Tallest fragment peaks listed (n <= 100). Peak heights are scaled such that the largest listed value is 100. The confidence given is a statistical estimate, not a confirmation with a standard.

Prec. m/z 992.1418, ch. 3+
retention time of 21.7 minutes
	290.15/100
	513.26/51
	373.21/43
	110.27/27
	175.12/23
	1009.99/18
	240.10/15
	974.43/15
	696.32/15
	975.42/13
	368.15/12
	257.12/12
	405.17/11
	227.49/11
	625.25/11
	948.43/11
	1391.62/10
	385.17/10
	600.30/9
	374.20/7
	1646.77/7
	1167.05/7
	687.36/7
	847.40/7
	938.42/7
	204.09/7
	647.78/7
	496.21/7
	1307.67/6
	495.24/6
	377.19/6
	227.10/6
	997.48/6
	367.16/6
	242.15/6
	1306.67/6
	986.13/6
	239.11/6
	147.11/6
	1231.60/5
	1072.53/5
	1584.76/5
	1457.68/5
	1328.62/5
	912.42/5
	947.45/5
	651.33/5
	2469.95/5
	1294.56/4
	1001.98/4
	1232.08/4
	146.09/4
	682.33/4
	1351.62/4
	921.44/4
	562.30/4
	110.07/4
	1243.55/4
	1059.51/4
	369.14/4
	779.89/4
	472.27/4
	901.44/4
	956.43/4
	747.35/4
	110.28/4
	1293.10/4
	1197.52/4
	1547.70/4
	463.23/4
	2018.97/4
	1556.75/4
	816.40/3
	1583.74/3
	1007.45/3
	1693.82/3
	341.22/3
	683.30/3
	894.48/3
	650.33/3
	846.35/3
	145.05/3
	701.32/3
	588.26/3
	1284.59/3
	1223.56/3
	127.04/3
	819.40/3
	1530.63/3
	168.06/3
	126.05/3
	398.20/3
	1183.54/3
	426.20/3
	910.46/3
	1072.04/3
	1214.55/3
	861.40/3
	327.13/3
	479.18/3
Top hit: QQQQESQVPEVHVEQQQQESQVPEK - 99%
Modifications: none | Elemental formula: C123H196N38O48 | Precursor mass error: -1.0 ppm | Matched intensity: 33% | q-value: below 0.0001 | Residues the ladder does not order: S6-Q7, P9-V11, S20-Q21, P23-E24
What each peak is:
m/z 373.21: y3
m/z 1009.99: y17++
m/z 240.10: b2-NH3
m/z 368.15: b3-NH3
m/z 257.12: b2
m/z 625.25: b5-NH3
m/z 385.17: b3
m/z 1646.77: b14
m/z 1167.05: y20++
m/z 687.36: y6
m/z 847.40: y14++
m/z 938.42: b8-H2O
m/z 496.21: b4-NH3
m/z 986.13: parent-H2O+++
m/z 239.11: b2-H2O
m/z 147.11: y1
m/z 1231.60: y21++
m/z 1072.53: y9
m/z 1457.68: y12
m/z 1328.62: y11
m/z 562.30: int PEVHV
m/z 110.07: imm H
m/z 1243.55: b21-NH3++
m/z 1059.51: y18++
m/z 472.27: y4
m/z 956.43: b8
m/z 1293.10: b22-NH3++
m/z 463.23: int PEVH
m/z 2018.97: y17
m/z 1556.75: y13
m/z 816.40: y7
m/z 1007.45: b17-NH3++
m/z 1693.82: y14
m/z 701.32: b12-NH3++
m/z 1183.54: y10-NH3

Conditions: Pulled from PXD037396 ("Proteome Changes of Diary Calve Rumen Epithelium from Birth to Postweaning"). Sample species: Bos taurus. Sample details: strain: Holstein; material: rumen epithelium. Digestion of the proteins employed trypsin. The mass spectrometer used was Q Exactive HF, with HCD as the fragmentation method.